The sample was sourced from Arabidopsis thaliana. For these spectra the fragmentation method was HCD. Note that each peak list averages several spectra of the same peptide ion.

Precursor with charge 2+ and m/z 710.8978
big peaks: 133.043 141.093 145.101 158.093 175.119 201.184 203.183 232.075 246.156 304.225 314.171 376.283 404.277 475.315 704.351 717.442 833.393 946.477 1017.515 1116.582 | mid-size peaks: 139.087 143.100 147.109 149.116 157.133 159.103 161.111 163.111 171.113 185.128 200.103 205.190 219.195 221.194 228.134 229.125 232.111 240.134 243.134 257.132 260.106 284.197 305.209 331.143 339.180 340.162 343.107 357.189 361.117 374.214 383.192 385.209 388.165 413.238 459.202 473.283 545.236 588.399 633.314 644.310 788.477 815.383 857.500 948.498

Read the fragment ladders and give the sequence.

The uncharged mass of the precursor at m/z 710.8978 (2+) is 1419.781 Da.

Reading the y ions from the C-terminus, with water plus a proton (19.018) as the start:
y1 175.119: +156.101 = R
y2 246.156: +71.037 = A
y3 374.214: +128.058 = Q
y4 473.283: +99.069 = V
y 633.314: +160.031 = a gap that fits C + G (order open)
y 704.351: +71.037 = A
y 833.393: +129.042 = E
y 946.477: +113.084 = L/I
y 1017.515: +71.038 = A
Intact peptide (MH+) less the final y ion: 403.27 = V with the terminal +304.21

b series, N-terminal end first, starting from the mass of a proton (1.007):
b1 404.277: +403.270 = V with the terminal +304.21
b2 475.315: +71.038 = A
b3 588.399: +113.084 = L/I
b4 717.442: +129.043 = E
b5 788.477: +71.035 = A

Result: [+304.2054]-VALEA(160.031 Da)VQAR, incomplete where a mass is shown. L stands for leucine or isoleucine, which have the same mass.

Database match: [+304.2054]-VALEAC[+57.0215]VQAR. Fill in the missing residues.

C[+57.0215] accounts for the 160.031 gap (calc. 160.031).
Peptide mass: 1419.781 Da (calculated).

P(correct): 99%
Fragment assignments: 175.119 = y1+, 404.277 = b1+, 704.351 = y6+, 1017.515 = y9+, 475.315 = b2+, 314.171 = ALE internal, 158.093 = y1-NH3+, 833.393 = y7+, 946.477 = y8+, 232.075 = AC[+57.0215] internal, 133.043 = imm(C(cam)), 246.156 = y2+, 376.283 = a1+, 717.442 = b4+, 385.209 = ALEA internal, 357.189 = y3-NH3+, 232.111 = C[+57.0215]V-CO internal, 343.107 = EAC[+57.0215]-H2O internal, 243.134 = LE internal, 588.399 = b3+, 473.283 = y4+, 185.128 = AL internal, 361.117 = EAC[+57.0215] internal, 305.209 = cleaved tag, 374.214 = y3+, 633.314 = y5+, 331.143 = AC[+57.0215]V internal, 388.165 = C[+57.0215]VQ internal, 260.106 = C[+57.0215]V internal, 157.133 = AL-CO internal, 228.134 = VQ internal, 788.477 = b5+, 200.103 = QA internal, 459.202 = AC[+57.0215]VQ internal, 815.383 = y7-H2O+